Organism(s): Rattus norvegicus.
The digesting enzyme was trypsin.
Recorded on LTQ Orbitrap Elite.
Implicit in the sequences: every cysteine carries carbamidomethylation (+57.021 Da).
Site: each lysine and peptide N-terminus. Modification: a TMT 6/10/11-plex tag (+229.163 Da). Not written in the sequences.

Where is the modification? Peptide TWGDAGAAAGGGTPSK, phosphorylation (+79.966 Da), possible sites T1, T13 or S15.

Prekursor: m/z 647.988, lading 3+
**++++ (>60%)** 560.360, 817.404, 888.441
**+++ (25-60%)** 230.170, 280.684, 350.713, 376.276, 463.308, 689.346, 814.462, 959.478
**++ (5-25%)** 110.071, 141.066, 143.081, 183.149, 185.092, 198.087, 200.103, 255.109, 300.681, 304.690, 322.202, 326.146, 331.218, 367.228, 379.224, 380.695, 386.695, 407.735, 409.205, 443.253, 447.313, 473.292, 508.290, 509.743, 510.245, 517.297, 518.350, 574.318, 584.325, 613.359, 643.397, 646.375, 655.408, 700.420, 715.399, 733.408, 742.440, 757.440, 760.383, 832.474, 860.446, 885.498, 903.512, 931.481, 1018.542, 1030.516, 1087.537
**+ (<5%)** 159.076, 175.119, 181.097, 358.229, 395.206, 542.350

With the modification at T13, the peptide reads TWGDAGAAAGGGT[+79.9663]PSK. Agreement with y3++ at 280.684, y2 at 463.308 and y3 at 560.360 is found for T13 but not for S15. The ions b4 at 689.346, b6 at 817.404 and b7 at 888.441 fit T13 and not T1.

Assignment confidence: firm, 99%
Matched peaks:
376.28	y1
463.31	y2
560.36	y3
280.68	y3++
331.22	b1
517.30	b2
574.32	b3
689.35	b4
760.38	b5
817.40	b6
888.44	b7
959.48	b8
1030.52	b9
1087.54	b10
542.35	y3-H2O
643.40	y4-H3PO4
322.20	y4-H3PO4++
700.42	y5-H3PO4
350.71	y5-H3PO4++
757.44	y6-H3PO4
379.22	y6-H3PO4++
814.46	y7-H3PO4
407.74	y7-H3PO4++
885.50	y8-H3PO4
443.25	y8-H3PO4++
860.45	a7
931.48	a8
143.08	internal-AA
185.09	internal-PS
200.10	internal-AGA
230.17	intact tag